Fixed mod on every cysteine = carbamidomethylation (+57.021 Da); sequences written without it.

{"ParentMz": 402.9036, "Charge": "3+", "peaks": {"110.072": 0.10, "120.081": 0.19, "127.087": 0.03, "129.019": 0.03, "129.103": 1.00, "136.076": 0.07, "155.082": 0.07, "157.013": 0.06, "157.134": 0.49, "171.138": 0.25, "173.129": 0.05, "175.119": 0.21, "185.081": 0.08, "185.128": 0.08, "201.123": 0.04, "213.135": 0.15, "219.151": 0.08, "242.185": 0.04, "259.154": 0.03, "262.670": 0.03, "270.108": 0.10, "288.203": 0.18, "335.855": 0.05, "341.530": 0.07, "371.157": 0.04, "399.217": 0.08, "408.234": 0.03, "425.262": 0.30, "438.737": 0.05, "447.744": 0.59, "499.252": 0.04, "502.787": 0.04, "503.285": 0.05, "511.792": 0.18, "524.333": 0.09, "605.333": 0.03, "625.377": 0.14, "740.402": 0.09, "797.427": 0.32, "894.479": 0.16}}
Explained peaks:
m/z 175.119: y1
m/z 288.203: y2
m/z 425.262: y3
m/z 213.135: y3(2+)
m/z 524.333: y4
m/z 262.670: y4(2+)
m/z 625.377: y5
m/z 740.402: y6
m/z 797.427: y7
m/z 399.217: y7(2+)
m/z 894.479: y8
m/z 447.744: y8(2+)
m/z 511.792: y9(2+)
m/z 341.530: y9(3+)
m/z 185.128: b2
m/z 408.234: y3-NH3
m/z 438.737: y8-H2O(2+)
m/z 502.787: y9-H2O(2+)
m/z 157.134: a2
m/z 127.087: internal PG-CO
m/z 155.082: internal PG
m/z 173.129: internal TV-CO
m/z 201.123: internal TV
m/z 242.185: internal IK
m/z 270.108: internal PGD
m/z 371.157: internal PGDT
m/z 110.072: immonium H
Best candidate: AIKPGDTVHLR - 99%
Elemental formula: C53H91N17O15 | Mass error: +0.8 ppm | Intensity explained: 66% | Cleavages seen: 9 of 10 | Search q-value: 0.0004 | Protein: Copper chaperone PCu(A)C (C7S16_1504, A0AAW9D1D1) | Residues: 116-126 | Observed mass: 1205.689 Da | Order not shown by the fragments: A1-I2

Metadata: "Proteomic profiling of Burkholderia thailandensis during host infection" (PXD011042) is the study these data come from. Species in the dataset: Homo sapiens and Burkholderia thailandensis. Click reaction with biotin-alkyne and streptavidin enrichment; short SDS-PAGE lane cut into 10 bands, in-gel trypsin digestion; nanoLC C18 coupled to Q Exactive, data-dependent top-15, label-free spectral counting. Sample details: extract: total lysate (input); fraction: gel band 10. Protease: trypsin. Acquisition was done on Q Exactive.